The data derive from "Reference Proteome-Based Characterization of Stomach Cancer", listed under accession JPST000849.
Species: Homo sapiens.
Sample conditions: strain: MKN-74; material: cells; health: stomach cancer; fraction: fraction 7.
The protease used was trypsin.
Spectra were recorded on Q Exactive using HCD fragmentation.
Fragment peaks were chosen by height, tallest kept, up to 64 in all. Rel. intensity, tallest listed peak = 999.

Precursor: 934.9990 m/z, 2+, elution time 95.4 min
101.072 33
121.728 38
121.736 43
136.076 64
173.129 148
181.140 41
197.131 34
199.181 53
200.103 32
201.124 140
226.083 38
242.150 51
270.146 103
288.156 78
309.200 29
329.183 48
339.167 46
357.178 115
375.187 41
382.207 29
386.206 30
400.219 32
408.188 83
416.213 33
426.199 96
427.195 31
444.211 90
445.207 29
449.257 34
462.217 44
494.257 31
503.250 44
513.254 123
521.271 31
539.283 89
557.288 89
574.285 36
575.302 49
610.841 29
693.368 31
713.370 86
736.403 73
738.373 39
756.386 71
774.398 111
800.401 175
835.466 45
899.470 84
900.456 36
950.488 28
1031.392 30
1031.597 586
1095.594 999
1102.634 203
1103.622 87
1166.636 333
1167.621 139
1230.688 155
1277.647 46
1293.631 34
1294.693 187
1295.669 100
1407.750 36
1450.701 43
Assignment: SLSSSLQAPVVSTVGM(ox)QR(+6) (secure)
Formula: C71[13C]6H135N23O28S | Bond coverage: 13 of 17 | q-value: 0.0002 | Species: Homo sapiens | Precursor neutral mass: 1867.983 Da | Stretches of unproven order: S1-L2, P9-V10, T13-V14, G15-M16
Peak labels:
| m/z | ion |
|---|---|
| 1095.594 | y10 |
| 1031.597 | y10-CH4SO |
| 1166.636 | y11 |
| 1102.634 | y11-CH4SO |
| 1294.693 | y12 |
| 800.401 | y7 |
| 1230.688 | y12-CH4SO |
| 173.129 | a2 |
| 201.124 | b2 |
| 513.254 | y4 |
| 357.178 | b4-H2O |
| 774.398 | b8 |
| 270.146 | b3-H2O |
| 444.211 | b5-H2O |
| 557.288 | b6-H2O |
| 713.370 | y6 |
| 899.470 | y8 |
| 288.156 | b3 |
| 736.403 | y7-CH4SO |
| 756.386 | b8-H2O |
| 242.150 | int LQ |
| 575.302 | b6 |
| 329.183 | int SLQ |
| 1277.647 | y12-NH3 |
| 462.217 | b5 |
| 181.140 | y1 |
| 375.187 | b4 |
| 449.257 | y4-CH4SO |
| 101.072 | Imm-Q |
| 416.213 | int SSLQ |
| 400.219 | int SLQA |
| 200.103 | int QA |
| 309.200 | y2 |